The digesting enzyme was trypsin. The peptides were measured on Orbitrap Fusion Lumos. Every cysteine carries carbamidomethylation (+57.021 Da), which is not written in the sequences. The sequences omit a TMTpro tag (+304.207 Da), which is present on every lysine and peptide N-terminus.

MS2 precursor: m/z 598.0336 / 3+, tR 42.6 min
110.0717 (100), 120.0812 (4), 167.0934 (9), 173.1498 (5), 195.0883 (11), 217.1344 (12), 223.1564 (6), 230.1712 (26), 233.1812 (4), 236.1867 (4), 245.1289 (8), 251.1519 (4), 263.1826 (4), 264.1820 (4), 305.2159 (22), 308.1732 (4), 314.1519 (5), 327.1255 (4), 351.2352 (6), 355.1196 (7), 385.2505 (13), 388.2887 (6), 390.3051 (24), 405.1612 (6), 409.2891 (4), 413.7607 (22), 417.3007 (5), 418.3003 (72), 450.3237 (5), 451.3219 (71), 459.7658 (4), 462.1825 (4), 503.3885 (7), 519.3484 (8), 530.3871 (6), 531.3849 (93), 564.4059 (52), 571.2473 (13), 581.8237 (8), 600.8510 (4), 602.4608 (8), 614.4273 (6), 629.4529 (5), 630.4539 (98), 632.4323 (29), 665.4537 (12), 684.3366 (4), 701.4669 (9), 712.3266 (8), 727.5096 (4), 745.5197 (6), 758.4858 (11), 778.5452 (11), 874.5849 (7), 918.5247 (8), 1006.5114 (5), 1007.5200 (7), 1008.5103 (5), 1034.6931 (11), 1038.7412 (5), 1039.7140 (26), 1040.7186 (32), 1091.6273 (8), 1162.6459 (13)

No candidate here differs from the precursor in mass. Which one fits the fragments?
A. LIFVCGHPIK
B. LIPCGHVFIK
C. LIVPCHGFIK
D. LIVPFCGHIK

D
Count of matched b and y ions: 4 for A, 4 for B, 8 for C and 15 for D.

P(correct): 99%
Interpreted peaks: 451.3219 y1+; 564.4059 y2+; 701.4669 y3+; 351.2352 y3++; 758.4858 y4+; 918.5247 y5+; 459.7658 y5++; 1162.6459 y7+; 581.8237 y7++; 418.3003 b1+; 531.3849 b2+; 630.4539 b3+; 727.5096 b4+; 874.5849 b5+; 1091.6273 b7+; 390.3051 a1+; 503.3885 a2+; 602.4608 a3+; 167.0934 int. GH-CO; 195.0883 int. GH; 217.1344 int. PF-CO; 223.1564 int. HI-CO; 245.1289 int. PF; 251.1519 int. HI; 308.1732 int. GHI; 355.1196 int. CGH; 405.1612 int. PFC; 462.1825 int. PFCG; 712.3266 int. PFCGHI; 110.0717 imm. H; 120.0812 imm. F; 305.2159 whole tag